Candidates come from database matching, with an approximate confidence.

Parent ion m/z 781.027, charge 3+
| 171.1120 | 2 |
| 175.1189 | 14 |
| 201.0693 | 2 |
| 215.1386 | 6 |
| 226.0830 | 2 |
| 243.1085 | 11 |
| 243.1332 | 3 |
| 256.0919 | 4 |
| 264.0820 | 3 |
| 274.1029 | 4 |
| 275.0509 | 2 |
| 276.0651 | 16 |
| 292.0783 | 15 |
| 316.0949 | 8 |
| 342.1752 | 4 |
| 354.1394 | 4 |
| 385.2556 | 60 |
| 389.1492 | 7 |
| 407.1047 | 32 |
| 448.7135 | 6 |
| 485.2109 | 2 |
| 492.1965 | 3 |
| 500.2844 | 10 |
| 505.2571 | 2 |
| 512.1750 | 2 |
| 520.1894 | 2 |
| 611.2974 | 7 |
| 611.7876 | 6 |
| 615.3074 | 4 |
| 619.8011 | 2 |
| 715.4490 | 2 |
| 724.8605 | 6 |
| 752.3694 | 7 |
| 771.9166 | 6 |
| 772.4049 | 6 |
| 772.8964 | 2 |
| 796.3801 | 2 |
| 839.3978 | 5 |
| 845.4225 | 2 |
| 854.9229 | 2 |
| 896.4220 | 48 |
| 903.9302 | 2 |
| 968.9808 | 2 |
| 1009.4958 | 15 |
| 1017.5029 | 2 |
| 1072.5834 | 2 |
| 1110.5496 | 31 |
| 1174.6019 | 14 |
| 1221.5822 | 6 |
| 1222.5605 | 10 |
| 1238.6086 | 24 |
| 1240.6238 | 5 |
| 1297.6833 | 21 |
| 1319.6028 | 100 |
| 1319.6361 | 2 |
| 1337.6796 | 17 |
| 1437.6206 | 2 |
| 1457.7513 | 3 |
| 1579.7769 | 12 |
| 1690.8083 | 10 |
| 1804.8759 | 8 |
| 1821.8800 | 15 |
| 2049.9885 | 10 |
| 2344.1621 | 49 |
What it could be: {"MC[+57.0215]DLNQNQVQTIGSHDDPIR": "confident, 99%"}
Elemental formula: C94H153N31O35S2 | Calculated monoisotopic mass: 2340.0587 Da | Intensity explained: 60% | Cleavages seen: 15 of 19 | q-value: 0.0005 | Source protein: Mitotic checkpoint protein BUB3 (NEMVEDRAFT_v1g226653, A7RYP7)
Explained peaks:
| m/z | ion |
|---|---|
| 171.1120 | internal IG |
| 175.1189 | y1 |
| 215.1386 | internal TI |
| 243.1085 | internal NQ |
| 264.0820 | a2 |
| 276.0651 | internal C[+57.0215]D |
| 292.0783 | b2 |
| 342.1752 | internal NQV |
| 385.2556 | y3 |
| 389.1492 | internal C[+57.0215]DL |
| 407.1047 | b3 |
| 448.7135 | y8^2+ |
| 485.2109 | internal NQNQ |
| 492.1965 | a4 |
| 500.2844 | y4 |
| 505.2571 | y9^2+ |
| 520.1894 | b4 |
| 611.2974 | y11-NH3^2+ |
| 615.3074 | y5 |
| 619.8011 | y11^2+ |
| 724.8605 | y13-NH3^2+ |
| 752.3694 | y6 |
| 839.3978 | y7 |
| 845.4225 | y15-H2O^2+ |
| 896.4220 | y8 |
| 1009.4958 | y9 |
| 1110.5496 | y10 |
| 1221.5822 | y11-NH3 |
| 1238.6086 | y11 |
| 1337.6796 | y12 |
| 1579.7769 | y14 |
| 1690.8083 | y15-NH3 |
| 1821.8800 | y16 |
| 2049.9885 | y18 |

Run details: Species of origin: Nematostella vectensis. Cleavage enzyme: trypsin. Instrument used: Q Exactive. Processing: isotope clusters collapsed and converted to charge 1; other peaks left as measured.